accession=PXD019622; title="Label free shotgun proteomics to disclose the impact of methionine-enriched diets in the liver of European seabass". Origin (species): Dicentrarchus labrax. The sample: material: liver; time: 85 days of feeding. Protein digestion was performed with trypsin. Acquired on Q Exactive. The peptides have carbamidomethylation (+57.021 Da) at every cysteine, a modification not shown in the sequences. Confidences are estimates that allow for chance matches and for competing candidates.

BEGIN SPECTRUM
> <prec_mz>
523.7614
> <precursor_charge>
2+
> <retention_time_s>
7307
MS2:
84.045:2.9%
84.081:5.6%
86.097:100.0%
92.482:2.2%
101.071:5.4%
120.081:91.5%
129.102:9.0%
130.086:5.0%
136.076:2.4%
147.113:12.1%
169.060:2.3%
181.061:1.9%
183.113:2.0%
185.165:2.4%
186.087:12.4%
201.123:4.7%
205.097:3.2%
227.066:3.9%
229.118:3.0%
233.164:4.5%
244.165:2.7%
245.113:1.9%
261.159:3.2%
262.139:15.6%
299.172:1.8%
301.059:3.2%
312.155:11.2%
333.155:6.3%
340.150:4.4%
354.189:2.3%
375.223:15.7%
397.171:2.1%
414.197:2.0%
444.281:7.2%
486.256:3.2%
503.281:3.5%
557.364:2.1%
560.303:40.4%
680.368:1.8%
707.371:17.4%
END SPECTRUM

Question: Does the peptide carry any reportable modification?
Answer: Yes. To be listed: cyclisation to pyroglutamate on the N-terminus.

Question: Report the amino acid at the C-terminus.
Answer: Lysine (K).

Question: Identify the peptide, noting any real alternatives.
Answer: [-17.0265]-QDIFGQLDK
How sure: confident

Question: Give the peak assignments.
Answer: 84.045 is a(1); 84.081 is imm. K-NH3; 86.097 is imm. L/I; 101.071 is imm. Q; 120.081 is imm. F; 129.102 is y(1)-H2O; 130.086 is y(1)-NH3; 147.113 is y(1); 186.087 is internal GQ; 201.123 is internal DI-CO; 205.097 is internal FG; 227.066 is b(2); 229.118 is internal DI; 233.164 is internal IF-CO; 245.113 is y(2)-NH3; 261.159 is internal IF; 262.139 is y(2); 299.172 is internal GQL; 312.155 is a(3); 333.155 is internal FGQ; 340.150 is b(3); 354.189 is y(6)++; 375.223 is y(3); 414.197 is internal GQLD; 486.256 is y(4)-NH3; 503.281 is y(4); 560.303 is y(5); 707.371 is y(6)

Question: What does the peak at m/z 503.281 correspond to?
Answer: m/z 503.281 is y(4): the last 4 residues (QLDK), charge 1+.

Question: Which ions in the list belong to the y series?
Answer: y1, y2, y3, y4, y5 and y6.

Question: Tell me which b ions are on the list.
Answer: b2 and b3.